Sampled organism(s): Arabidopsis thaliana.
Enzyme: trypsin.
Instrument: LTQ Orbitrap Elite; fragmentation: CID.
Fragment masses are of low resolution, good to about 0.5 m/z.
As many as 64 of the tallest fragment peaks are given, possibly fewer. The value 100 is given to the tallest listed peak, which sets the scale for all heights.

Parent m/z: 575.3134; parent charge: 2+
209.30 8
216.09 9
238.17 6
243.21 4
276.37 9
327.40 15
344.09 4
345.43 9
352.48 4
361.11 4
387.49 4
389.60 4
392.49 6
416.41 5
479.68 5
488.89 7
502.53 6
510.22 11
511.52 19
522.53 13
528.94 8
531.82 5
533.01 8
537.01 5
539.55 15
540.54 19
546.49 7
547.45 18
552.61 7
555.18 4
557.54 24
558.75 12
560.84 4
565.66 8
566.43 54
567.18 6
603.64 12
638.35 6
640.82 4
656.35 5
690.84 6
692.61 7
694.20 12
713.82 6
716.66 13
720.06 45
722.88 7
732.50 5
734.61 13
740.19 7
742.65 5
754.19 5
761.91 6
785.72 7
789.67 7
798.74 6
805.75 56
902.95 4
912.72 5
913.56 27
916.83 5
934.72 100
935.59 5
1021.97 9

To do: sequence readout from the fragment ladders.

The precursor m/z of 575.3134 at charge 2+ translates to a neutral mass of 1148.612 Da.

In the y series, reading runs from the C-terminus and begins at water plus a proton (19.018):
y2 276.37: +257.35 = tentatively A + W, or C(+57.02) + P, or E + K/Q, or R + T, order unknown
y4 502.53: +226.16 = tentatively E + P, or L/I + L/I, order unknown
y5 603.64: +101.11 = T
y6 734.61: +130.97 = M
y7 805.75: +71.14 = A
y8 934.72: +128.97 = E
From the final y ion to the full peptide (MH+): 214.90 = tentatively K/Q + S, or N + T, order unknown

The b series goes from the N-terminus, and its starting value is a proton (1.007):
b 345.43: +344.42 = an unassigned stretch
b 416.41: +70.98 = A
b 547.45: +131.04 = M

Putting the steps together: {214.90}EAMT{226.16}{257.35}. This is not a full sequence.

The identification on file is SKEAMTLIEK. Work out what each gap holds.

SK weighs 215.127, for the gap of 214.90.
LI weighs 226.168, for the gap of 226.16.
EK weighs 257.138, for the gap of 257.35.
The peptide's calculated mass is 1148.611 Da.

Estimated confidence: very high, 99%
Identified fragments: 276.37: y2 | 502.53: y4 | 603.64: y5 | 734.61: y6 | 805.75: y7 | 934.72: y8 | 345.43: b3 | 416.41: b4 | 547.45: b5 | 716.66: y6-H2O | 327.40: b3-H2O | 566.43: p-H2O²⁺ | 935.59: y8 M+1